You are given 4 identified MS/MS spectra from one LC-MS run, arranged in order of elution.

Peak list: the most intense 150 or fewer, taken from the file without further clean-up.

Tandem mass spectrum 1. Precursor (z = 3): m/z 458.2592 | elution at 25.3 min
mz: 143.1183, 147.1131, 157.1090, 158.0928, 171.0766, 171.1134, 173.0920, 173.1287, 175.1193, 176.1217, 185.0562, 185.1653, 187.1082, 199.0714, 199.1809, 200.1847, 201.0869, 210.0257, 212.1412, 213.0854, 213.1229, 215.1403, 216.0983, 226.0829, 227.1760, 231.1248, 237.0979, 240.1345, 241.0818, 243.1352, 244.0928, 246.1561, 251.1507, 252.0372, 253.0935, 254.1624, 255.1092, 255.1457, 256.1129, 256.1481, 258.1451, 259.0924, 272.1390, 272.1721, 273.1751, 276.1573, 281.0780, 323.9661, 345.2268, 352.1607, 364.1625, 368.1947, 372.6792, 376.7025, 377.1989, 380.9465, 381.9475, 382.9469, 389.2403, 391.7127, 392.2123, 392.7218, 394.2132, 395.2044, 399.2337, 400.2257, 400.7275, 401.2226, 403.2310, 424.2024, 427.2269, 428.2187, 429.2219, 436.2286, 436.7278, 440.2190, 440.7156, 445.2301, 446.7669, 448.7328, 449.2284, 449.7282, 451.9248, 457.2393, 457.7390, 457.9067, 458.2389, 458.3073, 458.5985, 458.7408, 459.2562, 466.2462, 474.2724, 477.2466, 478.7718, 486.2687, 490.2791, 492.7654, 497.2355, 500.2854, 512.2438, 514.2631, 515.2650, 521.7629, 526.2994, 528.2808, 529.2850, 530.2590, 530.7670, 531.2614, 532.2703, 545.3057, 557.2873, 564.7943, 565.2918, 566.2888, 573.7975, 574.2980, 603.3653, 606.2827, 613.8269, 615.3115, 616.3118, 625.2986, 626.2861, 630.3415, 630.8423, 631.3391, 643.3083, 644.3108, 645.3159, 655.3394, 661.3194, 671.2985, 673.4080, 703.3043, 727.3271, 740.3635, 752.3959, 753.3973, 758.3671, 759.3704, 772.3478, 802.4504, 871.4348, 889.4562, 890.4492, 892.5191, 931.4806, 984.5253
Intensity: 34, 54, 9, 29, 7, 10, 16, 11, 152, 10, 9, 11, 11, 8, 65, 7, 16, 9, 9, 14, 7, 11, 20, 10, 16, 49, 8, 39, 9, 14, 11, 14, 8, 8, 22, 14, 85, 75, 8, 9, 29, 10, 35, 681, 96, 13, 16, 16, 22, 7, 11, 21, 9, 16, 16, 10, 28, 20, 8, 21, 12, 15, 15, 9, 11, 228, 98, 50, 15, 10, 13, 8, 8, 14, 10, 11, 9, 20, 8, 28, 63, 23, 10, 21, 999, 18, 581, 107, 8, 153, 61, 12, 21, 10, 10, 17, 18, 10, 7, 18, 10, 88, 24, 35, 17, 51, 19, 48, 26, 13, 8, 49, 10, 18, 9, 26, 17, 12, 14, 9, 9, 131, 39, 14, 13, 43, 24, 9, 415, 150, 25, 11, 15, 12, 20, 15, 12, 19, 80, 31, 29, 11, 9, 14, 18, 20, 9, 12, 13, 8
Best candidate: LLEKHPEHIEK (confidence 90%)
Calculated mass: 1371.7510 Da | Observed mass: 1371.756 Da | Order not fixed by the main ion series: E3-K4
Annotated peaks: 147.1131: y1, 199.1809: a2, 200.1847: a2 iso1, 227.1760: b2, 258.1451: y2-18, 276.1573: y2, 376.7025: y6(2+), 389.2403: y3, 436.2286: y7-18(2+), 436.7278: y7-18(2+) iso1, 445.2301: y7(2+), 492.7654: b8(2+), 526.2994: y4, 564.7943: y9-18(2+), 565.2918: y9-18(2+) iso1, 573.7975: y9(2+), 574.2980: y9(2+) iso1, 603.3653: b5-18, 613.8269: b10(2+), 630.3415: y10(2+), 630.8423: y10(2+) iso1, 631.3391: y10(2+) iso2, 655.3394: y5, 752.3959: y6, 753.3973: y6 iso1, 871.4348: y7-18, 889.4562: y7, 984.5253: b8

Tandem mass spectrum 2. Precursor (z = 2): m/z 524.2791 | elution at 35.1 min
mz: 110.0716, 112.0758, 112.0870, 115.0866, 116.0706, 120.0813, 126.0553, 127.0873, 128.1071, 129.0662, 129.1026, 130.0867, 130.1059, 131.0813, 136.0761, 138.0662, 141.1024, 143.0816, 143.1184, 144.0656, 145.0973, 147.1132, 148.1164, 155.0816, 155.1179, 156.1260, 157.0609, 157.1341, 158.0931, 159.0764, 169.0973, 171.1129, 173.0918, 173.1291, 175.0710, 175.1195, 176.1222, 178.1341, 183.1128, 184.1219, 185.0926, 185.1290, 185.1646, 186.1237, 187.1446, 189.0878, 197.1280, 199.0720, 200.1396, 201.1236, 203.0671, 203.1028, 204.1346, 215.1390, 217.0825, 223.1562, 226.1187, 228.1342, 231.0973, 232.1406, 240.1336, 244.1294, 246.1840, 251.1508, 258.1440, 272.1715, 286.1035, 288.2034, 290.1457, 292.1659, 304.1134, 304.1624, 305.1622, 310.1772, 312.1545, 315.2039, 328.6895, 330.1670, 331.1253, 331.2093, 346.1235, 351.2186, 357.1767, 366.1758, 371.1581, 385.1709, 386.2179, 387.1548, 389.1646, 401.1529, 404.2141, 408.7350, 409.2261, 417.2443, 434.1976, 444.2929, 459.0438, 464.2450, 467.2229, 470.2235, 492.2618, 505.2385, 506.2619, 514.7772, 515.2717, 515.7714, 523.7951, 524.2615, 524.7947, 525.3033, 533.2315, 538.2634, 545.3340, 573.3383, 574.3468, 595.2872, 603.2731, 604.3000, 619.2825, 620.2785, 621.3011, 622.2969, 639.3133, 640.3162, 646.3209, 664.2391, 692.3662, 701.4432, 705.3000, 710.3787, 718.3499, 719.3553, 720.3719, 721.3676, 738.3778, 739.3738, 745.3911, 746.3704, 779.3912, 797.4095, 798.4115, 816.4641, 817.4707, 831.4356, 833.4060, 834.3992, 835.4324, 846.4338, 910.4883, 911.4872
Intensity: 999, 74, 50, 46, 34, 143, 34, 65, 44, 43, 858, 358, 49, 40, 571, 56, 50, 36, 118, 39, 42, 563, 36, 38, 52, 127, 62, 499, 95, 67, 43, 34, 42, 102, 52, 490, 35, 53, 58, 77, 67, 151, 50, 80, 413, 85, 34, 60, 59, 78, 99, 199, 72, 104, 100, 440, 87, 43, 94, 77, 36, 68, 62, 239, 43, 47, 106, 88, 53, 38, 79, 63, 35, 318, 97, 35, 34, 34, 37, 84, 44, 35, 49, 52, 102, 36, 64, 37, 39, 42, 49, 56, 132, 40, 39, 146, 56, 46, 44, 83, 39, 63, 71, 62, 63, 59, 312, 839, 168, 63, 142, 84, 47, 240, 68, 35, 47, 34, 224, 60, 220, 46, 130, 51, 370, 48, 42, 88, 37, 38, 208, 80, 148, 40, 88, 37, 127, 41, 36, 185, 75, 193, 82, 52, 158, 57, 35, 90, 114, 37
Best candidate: HIDTATVYK (confidence 99%)
Calculated mass: 1046.5397 Da | Protein match: NADP-dependent oxidoreductase domain-containing protein (A0A8R2M2W3) | Residues: 47-55 | Organism: Bombyx mori | Observed mass: 1046.544 Da | Order not fixed by the main ion series: none
Annotated peaks: 110.0716: immonium H, 129.1026: y1-18, 130.0867: y1-17, 130.1059: y1-18 iso1, 136.0761: immonium Y, 147.1132: y1, 148.1164: y1 iso1, 223.1562: a2, 251.1508: b2, 292.1659: y2-18, 310.1772: y2, 312.1545: internal-IDT-18, 330.1670: internal-IDT, 366.1758: b3, 389.1646: internal-DTAT, 467.2229: b4, 515.2717: parent-18(2+), 515.7714: parent-18(2+) iso1, 538.2634: b5, 621.3011: b6-18, 639.3133: b6, 640.3162: b6 iso1, 720.3719: b7-18, 738.3778: b7, 779.3912: y7-18, 797.4095: y7, 798.4115: y7 iso1, 910.4883: y8, 911.4872: y8 iso1

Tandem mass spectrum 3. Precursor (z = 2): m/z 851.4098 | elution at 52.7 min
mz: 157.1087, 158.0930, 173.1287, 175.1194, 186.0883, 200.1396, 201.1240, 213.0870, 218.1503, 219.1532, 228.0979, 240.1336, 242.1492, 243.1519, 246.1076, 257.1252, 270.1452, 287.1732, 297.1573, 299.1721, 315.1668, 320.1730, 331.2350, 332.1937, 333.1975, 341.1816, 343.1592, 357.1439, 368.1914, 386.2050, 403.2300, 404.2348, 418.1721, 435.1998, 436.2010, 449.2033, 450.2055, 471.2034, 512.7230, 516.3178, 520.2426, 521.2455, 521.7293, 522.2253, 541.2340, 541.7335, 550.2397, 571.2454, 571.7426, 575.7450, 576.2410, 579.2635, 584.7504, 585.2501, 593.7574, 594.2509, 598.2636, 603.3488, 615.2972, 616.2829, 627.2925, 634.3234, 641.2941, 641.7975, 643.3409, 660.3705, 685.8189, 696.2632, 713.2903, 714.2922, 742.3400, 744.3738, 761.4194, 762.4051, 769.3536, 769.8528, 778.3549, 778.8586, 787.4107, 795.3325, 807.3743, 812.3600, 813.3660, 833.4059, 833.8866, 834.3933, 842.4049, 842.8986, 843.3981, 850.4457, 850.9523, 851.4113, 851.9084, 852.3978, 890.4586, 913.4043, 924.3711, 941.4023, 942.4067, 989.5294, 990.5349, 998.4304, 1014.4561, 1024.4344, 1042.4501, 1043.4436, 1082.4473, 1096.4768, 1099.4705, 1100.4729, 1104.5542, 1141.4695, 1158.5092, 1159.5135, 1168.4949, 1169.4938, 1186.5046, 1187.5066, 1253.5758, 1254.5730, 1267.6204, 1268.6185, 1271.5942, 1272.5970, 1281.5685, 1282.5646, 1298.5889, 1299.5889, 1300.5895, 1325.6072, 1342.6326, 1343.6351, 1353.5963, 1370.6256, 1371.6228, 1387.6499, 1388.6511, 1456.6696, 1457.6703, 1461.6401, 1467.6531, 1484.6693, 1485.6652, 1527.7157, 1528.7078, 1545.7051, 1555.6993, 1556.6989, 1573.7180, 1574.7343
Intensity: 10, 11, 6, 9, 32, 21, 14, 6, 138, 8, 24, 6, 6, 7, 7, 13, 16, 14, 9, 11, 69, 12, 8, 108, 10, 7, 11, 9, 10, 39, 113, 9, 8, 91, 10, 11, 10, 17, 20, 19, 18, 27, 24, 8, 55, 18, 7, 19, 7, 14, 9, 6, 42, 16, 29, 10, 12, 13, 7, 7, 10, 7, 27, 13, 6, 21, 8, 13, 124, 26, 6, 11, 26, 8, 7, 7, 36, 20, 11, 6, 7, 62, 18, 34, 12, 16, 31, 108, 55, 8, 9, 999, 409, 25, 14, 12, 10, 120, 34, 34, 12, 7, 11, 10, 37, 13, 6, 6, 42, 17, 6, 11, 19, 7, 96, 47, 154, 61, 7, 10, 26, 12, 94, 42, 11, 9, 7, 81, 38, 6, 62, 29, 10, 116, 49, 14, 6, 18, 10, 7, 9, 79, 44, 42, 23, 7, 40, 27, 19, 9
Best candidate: RYDYDVETGSIANAK (confidence 99%)
Calculated mass: 1700.8006 Da | Protein match: Regucalcin (101745537, A0A8R2AL58) | Residues: 193-207 | Organism: Bombyx mori | Observed mass: 1700.805 Da | Order not fixed by the main ion series: none
Annotated peaks: 158.0930: internal-AN-28, 186.0883: internal-AN, 200.1396: y2-18, 201.1240: y2-17, 218.1503: y2, 219.1532: y2 iso1, 228.0979: internal-TGS-18, 246.1076: internal-TGS, 257.1252: internal-ANA, 299.1721: internal-IAN, 315.1668: y3-17, 320.1730: b2, 332.1937: y3, 333.1975: y3 iso1, 386.2050: y4-17, 403.2300: y4, 404.2348: y4 iso1, 418.1721: b3-17, 435.1998: b3, 436.2010: b3 iso1, 471.2034: b7(2+), 512.7230: b8-18(2+), 516.3178: y5, 521.7293: b8(2+), 541.2340: b9-18(2+), 541.7335: b9-18(2+) iso1, 550.2397: b9(2+), 584.7504: b10-18(2+), 585.2501: b10-18(2+) iso1, 593.7574: b10(2+), 598.2636: b4, 603.3488: y6, 641.2941: b11-18(2+), 641.7975: b11-18(2+) iso1, 643.3409: y7-17, 660.3705: y7, 685.8189: b12(2+), 696.2632: b5-17, 713.2903: b5, 714.2922: b5 iso1, 761.4194: y8, 769.3536: b14-18(2+), 769.8528: b14-18(2+) iso1, 778.3549: b14(2+), 778.8586: b14(2+) iso1, 795.3325: b6-17, 812.3600: b6, 813.3660: b6 iso1, 842.4049: parent-18(2+), 842.8986: parent-17(2+), 843.3981: parent-17(2+) iso1, 851.4113: parent(2+), 851.9084: parent(2+) iso1, 890.4586: y9, 913.4043: a7, 924.3711: b7-17, 941.4023: b7, 942.4067: b7 iso1, 989.5294: y10, 990.5349: y10 iso1, 1014.4561: a8, 1024.4344: b8-18, 1042.4501: b8, 1082.4473: b9-17, 1099.4705: b9, 1100.4729: b9 iso1, 1104.5542: y11, 1158.5092: a10, 1159.5135: a10 iso1, 1168.4949: b10-18, 1169.4938: b10-18 iso1, 1186.5046: b10, 1187.5066: b10 iso1, 1267.6204: y12, 1268.6185: y12 iso1, 1271.5942: a11, 1272.5970: a11 iso1, 1281.5685: b11-18, 1282.5646: b11-18 iso1, 1299.5889: b11, 1300.5895: b11 iso1, 1342.6326: a12, 1343.6351: a12 iso1, 1353.5963: b12-17, 1370.6256: b12, 1371.6228: b12 iso1, 1456.6696: a13, 1457.6703: a13 iso1, 1467.6531: b13-17, 1484.6693: b13, 1485.6652: b13 iso1, 1527.7157: a14, 1528.7078: a14 iso1, 1545.7051: y14, 1555.6993: b14, 1556.6989: b14 iso1

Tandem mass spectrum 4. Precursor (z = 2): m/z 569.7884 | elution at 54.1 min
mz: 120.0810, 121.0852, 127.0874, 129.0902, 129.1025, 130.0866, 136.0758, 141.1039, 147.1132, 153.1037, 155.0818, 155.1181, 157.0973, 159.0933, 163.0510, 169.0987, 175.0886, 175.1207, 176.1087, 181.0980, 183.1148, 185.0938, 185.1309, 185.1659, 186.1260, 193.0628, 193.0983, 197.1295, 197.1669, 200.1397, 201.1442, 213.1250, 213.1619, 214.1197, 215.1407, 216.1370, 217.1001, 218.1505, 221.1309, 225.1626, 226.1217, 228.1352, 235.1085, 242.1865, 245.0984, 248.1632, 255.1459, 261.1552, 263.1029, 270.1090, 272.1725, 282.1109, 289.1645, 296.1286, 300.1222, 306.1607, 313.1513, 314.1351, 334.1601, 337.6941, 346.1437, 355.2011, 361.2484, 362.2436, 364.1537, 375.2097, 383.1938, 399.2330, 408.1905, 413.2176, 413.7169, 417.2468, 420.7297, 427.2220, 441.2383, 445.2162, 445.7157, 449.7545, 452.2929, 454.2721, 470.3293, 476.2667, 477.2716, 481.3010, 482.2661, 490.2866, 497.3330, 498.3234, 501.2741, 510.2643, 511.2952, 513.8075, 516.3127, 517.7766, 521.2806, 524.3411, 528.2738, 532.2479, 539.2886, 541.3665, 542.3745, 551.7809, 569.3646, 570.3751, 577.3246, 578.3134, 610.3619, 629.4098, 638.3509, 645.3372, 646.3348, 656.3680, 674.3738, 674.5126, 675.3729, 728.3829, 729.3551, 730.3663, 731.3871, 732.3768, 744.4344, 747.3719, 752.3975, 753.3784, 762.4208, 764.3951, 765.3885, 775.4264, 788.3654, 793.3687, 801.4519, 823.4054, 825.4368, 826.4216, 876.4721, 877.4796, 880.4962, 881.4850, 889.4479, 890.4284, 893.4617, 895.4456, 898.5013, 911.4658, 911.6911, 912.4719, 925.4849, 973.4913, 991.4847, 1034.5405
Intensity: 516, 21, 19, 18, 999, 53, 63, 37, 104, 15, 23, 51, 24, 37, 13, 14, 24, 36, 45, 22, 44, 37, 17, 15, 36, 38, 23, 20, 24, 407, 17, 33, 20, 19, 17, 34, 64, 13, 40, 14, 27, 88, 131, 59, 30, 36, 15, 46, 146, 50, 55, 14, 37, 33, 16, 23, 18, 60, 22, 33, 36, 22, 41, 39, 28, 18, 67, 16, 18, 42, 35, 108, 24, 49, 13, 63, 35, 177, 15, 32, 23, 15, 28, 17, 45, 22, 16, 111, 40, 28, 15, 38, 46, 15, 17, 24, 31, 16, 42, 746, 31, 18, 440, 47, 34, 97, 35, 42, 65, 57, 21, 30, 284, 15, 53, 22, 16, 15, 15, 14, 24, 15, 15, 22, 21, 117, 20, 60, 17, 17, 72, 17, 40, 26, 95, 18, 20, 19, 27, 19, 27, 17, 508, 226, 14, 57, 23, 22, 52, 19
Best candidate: FDTTPSELTK (confidence 99%)
Calculated mass: 1137.5554 Da | Observed mass: 1137.562 Da | Order not fixed by the main ion series: none
Annotated peaks: 120.0810: immonium F, 121.0852: immonium F iso1, 129.1025: y1-18, 130.0866: y1-17, 147.1132: y1, 235.1085: a2, 248.1632: y2, 263.1029: b2, 289.1645: y5(2+), 314.1351: internal-PSE, 337.6941: y6(2+), 346.1437: b3-18, 361.2484: y3, 364.1537: b3, 427.2220: internal-PSEL, 490.2866: y4, 577.3246: y5, 656.3680: y6-18, 674.3738: y6, 675.3729: y6 iso1, 775.4264: y7, 876.4721: y8, 877.4796: y8 iso1, 973.4913: y9-18, 991.4847: y9
Likely interfering peptide: NIFWTDSKK (2+, m/z 569.80): 228.1352: b2, 362.2436: y3, 477.2716: y4, 578.3134: y5, 764.3951: y6, 911.4658: y7

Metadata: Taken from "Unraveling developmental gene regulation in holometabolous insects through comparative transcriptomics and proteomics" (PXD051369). The origin of the sample is Bombyx mori. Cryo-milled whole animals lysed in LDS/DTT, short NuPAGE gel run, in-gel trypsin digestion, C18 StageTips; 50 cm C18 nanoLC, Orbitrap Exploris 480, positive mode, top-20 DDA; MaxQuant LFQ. The sample: material: whole animal; time: pupa, day 3 post-pupation; stage: pupa. The digestion used trypsin. For these measurements the instrument was Orbitrap Exploris 480 and fragmentation was done by HCD.